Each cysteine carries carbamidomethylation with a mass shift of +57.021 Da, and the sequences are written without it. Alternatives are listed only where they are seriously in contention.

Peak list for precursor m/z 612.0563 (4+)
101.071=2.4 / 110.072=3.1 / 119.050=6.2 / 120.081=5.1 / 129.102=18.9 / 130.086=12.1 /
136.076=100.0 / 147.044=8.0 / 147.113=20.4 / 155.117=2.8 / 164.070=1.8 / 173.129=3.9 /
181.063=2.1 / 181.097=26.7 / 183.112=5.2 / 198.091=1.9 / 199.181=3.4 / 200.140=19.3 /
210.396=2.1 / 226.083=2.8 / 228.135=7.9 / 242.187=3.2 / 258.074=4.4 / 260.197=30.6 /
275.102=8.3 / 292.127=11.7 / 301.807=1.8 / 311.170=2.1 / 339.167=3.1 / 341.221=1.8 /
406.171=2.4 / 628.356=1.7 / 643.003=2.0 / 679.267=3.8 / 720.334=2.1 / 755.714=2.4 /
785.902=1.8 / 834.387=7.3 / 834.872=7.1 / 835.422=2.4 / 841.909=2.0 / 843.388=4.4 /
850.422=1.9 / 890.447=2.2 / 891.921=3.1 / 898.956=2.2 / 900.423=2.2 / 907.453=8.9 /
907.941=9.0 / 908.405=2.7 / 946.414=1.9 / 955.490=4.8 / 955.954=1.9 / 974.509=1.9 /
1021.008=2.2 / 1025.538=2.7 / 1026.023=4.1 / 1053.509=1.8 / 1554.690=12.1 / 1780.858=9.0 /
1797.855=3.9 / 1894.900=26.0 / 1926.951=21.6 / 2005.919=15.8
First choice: YQNLLNEFSRLEERYDDLK, 90%
Chemical formula: C108H165N29O36
Calculated monoisotopic mass: 2444.1972 Da
Precursor error: -0.5 ppm
Intensity explained: 56%
Neutral mass: 2444.196 Da
Order taken from the database: Y1-Q2, F8-D17
Marked peaks: 147.113 (y1 +K), 260.197 (y2 +L), 785.902 (y12^2+), 850.422 (y13^2+ +E), 907.453 (y14^2+ +N), 1926.951 (y15 +L), 292.127 (b2 +YQ), 406.171 (b3 +N), 129.102 (y1-H2O), 130.086 (y1-NH3), 242.187 (y2-H2O), 841.909 (y13-NH3^2+), 275.102 (b2-NH3), 200.140 (int NL-CO), 228.135 (int NL), 341.221 (int NLL), 101.071 (imm Q), 120.081 (imm F), 136.076 (imm Y)

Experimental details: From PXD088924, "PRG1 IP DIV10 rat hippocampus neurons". The sample was taken from Rattus norvegicus. Conditions of this sample: material: primary hippocampal neurons, immunoprecipitate; time: 10 days in vitro. The sample was digested using trypsin. The instrument in this experiment was Q Exactive HF-X. Fragments with a clear isotope pattern were recalculated as singly charged ions.